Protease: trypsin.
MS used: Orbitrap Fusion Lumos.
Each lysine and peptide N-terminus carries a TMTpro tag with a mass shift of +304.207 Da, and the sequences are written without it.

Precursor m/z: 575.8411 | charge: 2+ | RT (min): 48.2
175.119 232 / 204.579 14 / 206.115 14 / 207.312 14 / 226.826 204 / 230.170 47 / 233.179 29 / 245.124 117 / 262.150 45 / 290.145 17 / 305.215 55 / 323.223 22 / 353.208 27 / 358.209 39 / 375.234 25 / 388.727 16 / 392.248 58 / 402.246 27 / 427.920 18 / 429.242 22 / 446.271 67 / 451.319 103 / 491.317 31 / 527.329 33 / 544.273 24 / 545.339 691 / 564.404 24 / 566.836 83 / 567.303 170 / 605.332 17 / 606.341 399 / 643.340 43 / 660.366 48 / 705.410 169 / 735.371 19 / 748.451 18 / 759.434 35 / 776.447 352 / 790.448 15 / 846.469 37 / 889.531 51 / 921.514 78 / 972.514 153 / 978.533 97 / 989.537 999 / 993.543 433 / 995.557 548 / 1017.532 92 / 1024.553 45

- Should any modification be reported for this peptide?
  Modifications to report: none.

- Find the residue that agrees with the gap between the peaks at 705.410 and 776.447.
  The match is alanine (A): gap 71.037, residue mass 71.037.

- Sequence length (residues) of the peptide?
  Number of residues: 8.

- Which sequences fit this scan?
  #1 SVDVAISR [high]

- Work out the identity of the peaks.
  545.339 (y5); 606.341 (b3); 776.447 (b5); 175.119 (y1); 705.410 (b4); 245.124 (y2-NH3); 566.836 (prec-H2O^2); 446.271 (y4); 392.248 (b1); 305.215 (tag ion); 889.531 (b6); 660.366 (y6); 262.150 (y2); 643.340 (y6-NH3); 358.209 (y3-NH3); 759.434 (y7); 527.329 (y5-H2O); 491.317 (b2); 375.234 (y3); 429.242 (y4-NH3); 748.451 (a5)